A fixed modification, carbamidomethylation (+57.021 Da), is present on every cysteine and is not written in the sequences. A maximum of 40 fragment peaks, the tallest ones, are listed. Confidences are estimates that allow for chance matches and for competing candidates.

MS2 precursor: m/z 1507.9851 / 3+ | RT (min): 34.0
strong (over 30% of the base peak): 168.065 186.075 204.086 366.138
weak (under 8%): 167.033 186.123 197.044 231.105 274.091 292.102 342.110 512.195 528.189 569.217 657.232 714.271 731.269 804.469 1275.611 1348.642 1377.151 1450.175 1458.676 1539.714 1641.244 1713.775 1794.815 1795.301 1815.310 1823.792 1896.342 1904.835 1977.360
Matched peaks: nothing assigned
Leading candidate: none found
Measured neutral mass: 4520.933 Da

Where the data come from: Proteins were subjected to digestion with trypsin. Fragmented by HCD.